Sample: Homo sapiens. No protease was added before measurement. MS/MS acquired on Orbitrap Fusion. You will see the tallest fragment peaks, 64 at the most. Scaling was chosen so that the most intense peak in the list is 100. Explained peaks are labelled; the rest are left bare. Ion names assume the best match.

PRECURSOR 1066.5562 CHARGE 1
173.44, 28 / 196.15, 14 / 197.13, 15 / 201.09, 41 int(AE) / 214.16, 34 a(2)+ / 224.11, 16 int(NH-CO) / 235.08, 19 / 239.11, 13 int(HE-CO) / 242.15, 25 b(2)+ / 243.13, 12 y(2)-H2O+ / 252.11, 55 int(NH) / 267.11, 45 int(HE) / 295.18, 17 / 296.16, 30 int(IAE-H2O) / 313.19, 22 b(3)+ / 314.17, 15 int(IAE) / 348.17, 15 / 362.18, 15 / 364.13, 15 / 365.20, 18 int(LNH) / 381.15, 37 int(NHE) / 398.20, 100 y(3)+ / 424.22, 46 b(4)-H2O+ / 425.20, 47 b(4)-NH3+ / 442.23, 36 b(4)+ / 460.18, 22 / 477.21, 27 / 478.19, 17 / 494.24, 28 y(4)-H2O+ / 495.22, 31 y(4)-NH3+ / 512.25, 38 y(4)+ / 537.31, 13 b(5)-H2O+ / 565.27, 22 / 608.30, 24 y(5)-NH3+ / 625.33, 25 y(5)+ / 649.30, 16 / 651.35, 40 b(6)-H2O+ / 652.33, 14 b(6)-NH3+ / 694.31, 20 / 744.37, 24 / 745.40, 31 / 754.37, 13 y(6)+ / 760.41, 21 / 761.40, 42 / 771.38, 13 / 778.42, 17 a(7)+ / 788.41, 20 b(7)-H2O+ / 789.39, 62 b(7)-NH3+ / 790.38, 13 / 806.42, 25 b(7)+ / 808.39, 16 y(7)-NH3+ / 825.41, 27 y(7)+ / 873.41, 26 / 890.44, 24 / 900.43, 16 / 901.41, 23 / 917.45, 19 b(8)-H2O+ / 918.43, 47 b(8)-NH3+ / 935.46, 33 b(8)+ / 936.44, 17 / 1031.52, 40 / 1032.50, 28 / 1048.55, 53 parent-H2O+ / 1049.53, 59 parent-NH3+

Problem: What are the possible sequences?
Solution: QIAELNHEL (very strong)

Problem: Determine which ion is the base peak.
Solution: m/z 398.20: y(3)+, the last 3 residues (HEL), charge 1+.

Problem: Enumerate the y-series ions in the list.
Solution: y3, y4, y5, y6 and y7.